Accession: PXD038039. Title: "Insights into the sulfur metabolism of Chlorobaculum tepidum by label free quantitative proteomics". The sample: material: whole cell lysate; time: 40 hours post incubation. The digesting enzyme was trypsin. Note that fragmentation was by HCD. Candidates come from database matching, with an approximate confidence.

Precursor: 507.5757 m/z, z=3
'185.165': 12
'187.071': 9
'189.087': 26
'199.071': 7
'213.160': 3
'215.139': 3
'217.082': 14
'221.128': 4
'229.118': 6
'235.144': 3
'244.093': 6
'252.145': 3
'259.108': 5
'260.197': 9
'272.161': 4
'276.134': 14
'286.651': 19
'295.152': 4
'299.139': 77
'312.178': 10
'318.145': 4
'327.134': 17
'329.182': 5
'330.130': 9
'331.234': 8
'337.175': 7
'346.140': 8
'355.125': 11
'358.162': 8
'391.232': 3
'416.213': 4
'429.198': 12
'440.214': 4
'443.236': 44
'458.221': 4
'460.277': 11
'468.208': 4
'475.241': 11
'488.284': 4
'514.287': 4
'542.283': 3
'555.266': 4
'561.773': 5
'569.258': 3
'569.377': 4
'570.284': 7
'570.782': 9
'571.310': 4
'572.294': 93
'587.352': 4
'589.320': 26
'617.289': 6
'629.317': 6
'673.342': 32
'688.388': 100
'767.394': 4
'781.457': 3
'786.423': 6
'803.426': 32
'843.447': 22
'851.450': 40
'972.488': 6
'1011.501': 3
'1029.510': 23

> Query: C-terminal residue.
The residue is arginine (R).

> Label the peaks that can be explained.
312.18 (y2) | 475.24 (y3) | 572.29 (y4) | 286.65 (y4 2+) | 673.34 (y5) | 337.18 (y5 2+) | 786.42 (y6) | 843.45 (y7) | 972.49 (y8) | 1029.51 (y9) | 217.08 (b2) | 295.15 (y2-NH3) | 555.27 (y4-NH3) | 1011.50 (y9-H2O) | 570.28 (y10-H2O 2+) | 199.07 (b2-H2O) | 346.14 (b3-H2O) | 189.09 (a2) | 244.09 (internal-GEG) | 272.16 (internal-GLT) | 570.78 (y10-H2O 2+ iso1)

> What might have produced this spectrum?
DTFQGEGLTPYHR (near certain)
Likely co-fragmented peptide: YYVEEALK, 2+, precursor 507.76. Ions: 260.20 (y2) | 327.13 (b2) | 331.23 (y3) | 460.28 (y4) | 589.32 (y5) | 688.39 (y6) | 851.45 (y7)